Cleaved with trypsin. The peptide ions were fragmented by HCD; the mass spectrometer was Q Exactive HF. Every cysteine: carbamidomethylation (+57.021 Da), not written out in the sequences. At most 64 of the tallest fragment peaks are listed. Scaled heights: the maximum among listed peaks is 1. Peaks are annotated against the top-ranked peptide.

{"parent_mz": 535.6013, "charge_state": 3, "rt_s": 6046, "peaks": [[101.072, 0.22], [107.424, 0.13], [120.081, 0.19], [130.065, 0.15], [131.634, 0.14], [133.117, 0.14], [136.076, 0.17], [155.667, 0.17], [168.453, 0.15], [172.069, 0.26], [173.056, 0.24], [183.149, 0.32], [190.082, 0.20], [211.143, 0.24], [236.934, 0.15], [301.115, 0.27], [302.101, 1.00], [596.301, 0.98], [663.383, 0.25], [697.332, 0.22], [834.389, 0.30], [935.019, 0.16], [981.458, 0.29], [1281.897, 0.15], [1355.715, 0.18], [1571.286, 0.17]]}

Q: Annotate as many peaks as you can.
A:
mz,ion
697.332,y5
834.389,y6
981.458,y7
596.301,y9^2
173.056,b2
301.115,b3
101.072,immonium Q
120.081,immonium F
136.076,immonium Y

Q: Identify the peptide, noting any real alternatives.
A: DGQLPLFHMDLYR
Confidence: high, 99%

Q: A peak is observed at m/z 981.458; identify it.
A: The peak at m/z 981.458 belongs to y7, i.e. the last 7 residues (FHMDLYR), charge 1+.

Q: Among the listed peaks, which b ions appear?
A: b2 and b3.